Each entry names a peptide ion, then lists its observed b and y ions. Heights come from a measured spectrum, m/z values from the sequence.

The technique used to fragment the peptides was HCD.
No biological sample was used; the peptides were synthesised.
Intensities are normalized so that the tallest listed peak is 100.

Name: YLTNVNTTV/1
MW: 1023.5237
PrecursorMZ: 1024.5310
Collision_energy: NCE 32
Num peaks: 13
219.1339 15 y2
277.1547 94 b2
320.1816 6 y3
378.2024 41 b3
434.2245 9 y4
492.2453 64 b4
533.2930 2 y5
591.3137 100 b5
647.3359 8 y6
705.3566 14 b6
748.3835 2 y7
806.4043 8 b7
907.4520 3 b8

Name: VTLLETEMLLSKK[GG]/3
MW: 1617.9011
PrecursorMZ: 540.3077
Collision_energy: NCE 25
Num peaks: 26
201.1234 42 b2
261.1557 16 y1
295.1870 13 y4^2
314.2074 6 b3
351.7291 9 y5^2
389.2507 14 y2
417.2493 8 y6^2
427.2915 5 b4
476.2827 78 y3
481.7706 2 y7^2
532.2944 6 y8^2
556.3341 6 b5
589.3668 100 y4
596.8157 22 y9^2
653.3578 39 y10^2
702.4509 48 y5
709.8998 58 y11^2
760.4236 31 y12^2
786.4244 26 b7
833.4913 22 y6
917.4648 24 b8
962.5339 7 y7
1030.5490 8 b9
1063.5817 11 y8
1192.6241 6 y9
1305.7083 3 y10

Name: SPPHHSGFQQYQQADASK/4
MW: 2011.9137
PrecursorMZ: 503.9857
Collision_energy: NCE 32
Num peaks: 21
147.1128 22 y1
185.0921 38 b2
234.1448 32 y2
305.1819 46 y3
374.1852 6 y7^2
419.2037 20 b4
420.2089 44 y4
424.1959 41 b8^2
488.2252 80 b9^2
491.2460 71 y5
552.2545 100 b10^2
556.2626 6 b5
619.3046 68 y6
633.7861 15 b11^2
697.8154 6 b12^2
700.3162 6 b7
747.3632 32 y7
847.3846 17 b8
910.4265 12 y8
975.4431 19 b9
1103.5017 7 b10

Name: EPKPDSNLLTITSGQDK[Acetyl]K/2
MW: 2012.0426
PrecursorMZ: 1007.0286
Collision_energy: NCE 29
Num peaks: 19
147.1128 7 y1
317.2183 100 y2
355.1976 21 b3
432.2453 18 y3
617.3253 27 y5
704.3574 46 y6
805.4050 85 y7
829.9334 30 y15^2
893.9809 66 y16^2
918.4891 45 y8
942.5073 77 y17^2
994.5204 6 b9
1019.5367 82 y9
1132.6208 54 y10
1245.7048 16 y11
1446.7799 25 y13
1561.8068 7 y14
1658.8595 66 y15
1696.8389 6 b16

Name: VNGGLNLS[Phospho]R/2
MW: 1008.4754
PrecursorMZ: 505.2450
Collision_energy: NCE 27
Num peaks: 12
175.1190 30 y1
214.1186 77 b2
271.1401 14 b3
328.1616 5 b4
342.1173 8 y2
441.2456 5 b5
455.2014 5 y3
569.2443 39 y4
682.3284 15 y5
739.3499 17 y6
796.3713 100 y7
910.4142 38 y8

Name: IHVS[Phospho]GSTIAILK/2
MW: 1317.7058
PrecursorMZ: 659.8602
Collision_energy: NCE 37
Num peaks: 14
147.1128 67 y1
251.1503 100 b2
260.1969 52 y2
350.2187 25 b3
373.2809 18 y3
438.2048 4 b8^2
444.3181 24 y4
557.4021 4 y5
603.3181 16 y11^2
762.3182 13 b7
802.5033 6 y8
875.4023 10 b8
946.4394 34 b9
969.5016 7 y9

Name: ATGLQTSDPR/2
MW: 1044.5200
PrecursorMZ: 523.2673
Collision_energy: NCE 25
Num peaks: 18
173.0921 9 b2
175.1190 1 y1
230.1135 5 b3
272.1717 100 y2
343.1976 9 b4
352.1721 4 y6^2
387.1987 2 y3
408.7141 1 y7^2
437.2249 2 y8^2
471.2562 7 b5
474.2307 7 y4
487.7487 4 y9^2
572.3038 3 b6
575.2784 22 y5
703.3369 32 y6
774.3629 21 b8
816.4210 2 y7
873.4424 17 y8

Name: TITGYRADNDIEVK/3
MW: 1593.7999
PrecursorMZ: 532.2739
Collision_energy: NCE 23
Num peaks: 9
147.1128 1 y1
215.1390 17 b2
246.1812 4 y2
316.1867 1 b3
488.3079 1 y4
611.8068 1 y10^2
640.3175 8 y11^2
690.8413 100 y12^2
747.3834 2 y13^2

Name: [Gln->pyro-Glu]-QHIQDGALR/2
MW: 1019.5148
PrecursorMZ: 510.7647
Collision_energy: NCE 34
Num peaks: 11
175.1190 19 y1
249.0982 100 b2
288.2030 4 y2
362.1823 19 b3
416.2616 27 y4
490.2408 5 b4
531.2885 25 y5
605.2678 3 b5
659.3471 50 y6
662.2892 3 b6
772.4312 27 y7

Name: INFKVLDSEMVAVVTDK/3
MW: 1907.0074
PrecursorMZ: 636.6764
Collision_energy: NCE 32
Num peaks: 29
147.1128 9 y1
228.1343 16 b2
262.1397 14 y2
281.1658 1 y5^2
363.1874 42 y3
366.2185 1 y7^2
375.2027 6 b3
462.2558 35 y4
503.2976 3 b4
523.7795 8 b9^2
561.3243 37 y5
589.2997 4 b10^2
602.3661 11 b5
632.3614 100 y6
715.4501 7 b6
731.4298 51 y7
767.4133 6 y14^2
830.4771 8 b7
840.9475 6 y15^2
862.4703 26 y8
897.9689 5 y16^2
917.5091 6 b8
991.5129 4 y9
1046.5516 37 b9
1078.5449 5 y10
1177.5922 17 b10
1193.5718 4 y11
1306.6559 4 y12
1405.7244 3 y13

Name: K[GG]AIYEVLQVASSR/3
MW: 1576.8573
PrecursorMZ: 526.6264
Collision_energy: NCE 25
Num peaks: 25
175.1190 2 y1
210.6137 1 y4^2
260.1479 5 y5^2
262.1510 4 y2
314.1823 2 b2
324.1772 10 y6^2
349.1830 25 y3
360.1898 3 b5^2
380.7192 11 y7^2
409.7240 11 b6^2
420.2201 95 y4
427.2664 7 b3
466.2660 16 b7^2
519.2885 95 y5
530.2953 16 b8^2
576.3064 1 y10^2
579.8295 5 b9^2
590.3297 5 b4
647.3471 80 y6
719.3723 37 b5
760.4312 15 y7
818.4407 100 b6
859.4996 2 y8
931.5247 24 b7
1059.5834 14 b8

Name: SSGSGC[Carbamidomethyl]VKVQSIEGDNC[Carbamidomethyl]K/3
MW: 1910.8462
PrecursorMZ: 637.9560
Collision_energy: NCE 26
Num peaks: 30
147.1128 1 y1
175.0713 27 b2
232.0928 4 b3
319.1248 8 b4
418.1844 5 y7^2
421.1864 6 y3
495.7373 8 b10^2
525.7297 4 y9^2
536.2133 4 y4
539.2533 6 b11^2
593.2348 34 y5
595.7953 3 b12^2
635.2454 5 b7
639.3113 16 y11^2
660.3167 4 b13^2
688.8456 9 y12^2
722.2774 53 y6
763.3403 3 b8
768.8609 15 y13^2
797.3716 47 y14^2
835.3615 11 y7
840.8876 27 y15^2
862.4088 8 b9
869.3984 100 y16^2
912.9144 8 y17^2
922.3935 27 y8
990.4673 5 b10
1050.4520 4 y9
1077.4994 6 b11
1149.5205 1 y10